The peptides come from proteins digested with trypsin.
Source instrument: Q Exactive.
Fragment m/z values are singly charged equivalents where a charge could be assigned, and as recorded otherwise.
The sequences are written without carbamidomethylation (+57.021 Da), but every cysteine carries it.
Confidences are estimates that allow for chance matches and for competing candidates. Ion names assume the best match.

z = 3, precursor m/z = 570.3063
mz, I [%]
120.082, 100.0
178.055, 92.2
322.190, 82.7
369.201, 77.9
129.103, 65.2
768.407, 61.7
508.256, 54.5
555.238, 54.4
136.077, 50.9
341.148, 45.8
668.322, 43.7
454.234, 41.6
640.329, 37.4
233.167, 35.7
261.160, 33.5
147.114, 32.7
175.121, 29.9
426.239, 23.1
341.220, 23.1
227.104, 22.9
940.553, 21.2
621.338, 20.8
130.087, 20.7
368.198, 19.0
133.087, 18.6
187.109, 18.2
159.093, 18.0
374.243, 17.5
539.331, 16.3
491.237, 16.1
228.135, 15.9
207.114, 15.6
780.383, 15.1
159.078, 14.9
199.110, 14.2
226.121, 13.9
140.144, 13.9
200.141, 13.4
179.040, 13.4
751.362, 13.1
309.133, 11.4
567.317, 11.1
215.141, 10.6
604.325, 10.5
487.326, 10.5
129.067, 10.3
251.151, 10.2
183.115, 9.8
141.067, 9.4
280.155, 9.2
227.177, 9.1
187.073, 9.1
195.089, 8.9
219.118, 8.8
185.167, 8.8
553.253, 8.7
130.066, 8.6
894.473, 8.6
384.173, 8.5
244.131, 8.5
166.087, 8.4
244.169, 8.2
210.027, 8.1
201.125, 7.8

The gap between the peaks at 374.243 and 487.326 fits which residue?
Gap 113.083: leucine or isoleucine (L/I), residue mass 113.084.

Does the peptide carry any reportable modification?
Yes, it has oxidation on M1.

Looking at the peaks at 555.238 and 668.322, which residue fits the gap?
Measured gap 113.084 versus residue mass 113.084: a match to leucine or isoleucine (L/I).

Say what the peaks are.
y1 +K = 147.114, y2 +N = 261.160, y3 +L = 374.243, y4 +I = 487.326, y4²⁺ = 244.169, y8 = 940.553, b3 +M[Oxidation]VH = 384.173, b5 +GN = 555.238, b6 +I = 668.322, y1-H2O = 129.103, y1-NH3 = 130.087, y2-NH3 = 244.131, b2-CH4SO = 183.115, b5-CH4SO = 491.237, b6-CH4SO = 604.325, b7-H2O = 751.362, a2 = 219.118, a6 = 640.329

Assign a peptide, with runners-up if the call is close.
M[Oxidation]VHGNITPENIILNK
Probability: 98%

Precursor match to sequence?
Error -0.4 ppm vs. calculated m/z 570.3065.